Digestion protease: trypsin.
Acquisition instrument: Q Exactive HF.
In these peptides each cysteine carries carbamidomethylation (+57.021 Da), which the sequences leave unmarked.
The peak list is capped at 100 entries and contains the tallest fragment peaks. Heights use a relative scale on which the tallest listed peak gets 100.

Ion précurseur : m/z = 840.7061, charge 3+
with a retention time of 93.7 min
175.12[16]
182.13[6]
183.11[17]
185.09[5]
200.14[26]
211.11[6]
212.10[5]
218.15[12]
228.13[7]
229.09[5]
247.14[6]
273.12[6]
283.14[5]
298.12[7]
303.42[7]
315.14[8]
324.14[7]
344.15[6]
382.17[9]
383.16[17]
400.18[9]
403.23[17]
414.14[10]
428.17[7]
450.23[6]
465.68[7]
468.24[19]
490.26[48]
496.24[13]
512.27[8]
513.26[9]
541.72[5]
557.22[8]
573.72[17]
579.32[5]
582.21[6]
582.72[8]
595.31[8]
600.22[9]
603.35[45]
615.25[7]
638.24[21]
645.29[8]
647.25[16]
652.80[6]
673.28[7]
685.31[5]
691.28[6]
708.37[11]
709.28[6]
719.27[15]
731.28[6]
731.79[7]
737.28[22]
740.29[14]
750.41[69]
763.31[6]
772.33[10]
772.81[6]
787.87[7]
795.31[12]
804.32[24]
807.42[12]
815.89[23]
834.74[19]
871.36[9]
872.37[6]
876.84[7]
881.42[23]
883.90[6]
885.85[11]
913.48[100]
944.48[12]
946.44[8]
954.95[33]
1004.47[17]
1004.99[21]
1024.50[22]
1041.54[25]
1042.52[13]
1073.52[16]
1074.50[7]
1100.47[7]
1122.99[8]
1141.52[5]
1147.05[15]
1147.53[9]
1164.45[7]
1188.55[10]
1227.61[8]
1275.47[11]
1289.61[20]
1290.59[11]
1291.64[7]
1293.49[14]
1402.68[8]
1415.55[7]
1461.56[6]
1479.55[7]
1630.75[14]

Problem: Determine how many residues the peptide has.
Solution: It has 20 residues.

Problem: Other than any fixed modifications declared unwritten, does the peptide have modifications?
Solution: Yes, namely oxidation on M2.

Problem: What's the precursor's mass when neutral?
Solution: The m/z less the proton mass (1.00728), all multiplied by 3, is 2519.096 Da.

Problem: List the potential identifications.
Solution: EM[Oxidation]HWHPNTDEWQYFISGQAK
Confidence in the match: very strong, 99%

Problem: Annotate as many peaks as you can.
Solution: 913.48 y8, 750.41 y7, 490.26 y5, 603.35 y6, 200.14 y2-H2O, 1041.54 y9, 804.32 b12++, 737.28 b5, 1024.50 y9-NH3, 638.24 b10-H2O++, 573.72 b9-H2O++, 403.23 y4, 647.25 b10++, 719.27 b5-H2O, 1293.49 b10, 740.29 b11++, 795.31 b12-H2O++, 218.15 y2, 1275.47 b10-H2O, 885.85 b13++, 414.14 b3, 600.22 b4, 512.27 y9-H2O++, 315.14 internal WQ, 582.72 b9++, 557.22 internal PNTDE, 1227.61 y10, 1164.45 b9, 673.28 b5-CH4SO, 1479.55 b11, 465.68 b7-H2O++, 876.84 b13-H2O++, 428.17 internal PNTD, 324.14 internal HW, 731.79 b11-NH3++, 582.21 b4-H2O, 731.28 b11-H2O++, 883.90 y15-NH3++, 344.15 internal SGQA, 709.28 a5, 1461.56 b11-H2O, 273.12 internal SGQ, 212.10 internal PN
Probably mixed in: QVDGIVFMGGNITDEHVEEFKR (3+), giving 175.12 y1, 228.13 b2, 400.18 b4, 513.26 b5, 708.37 y5, 1289.61 y10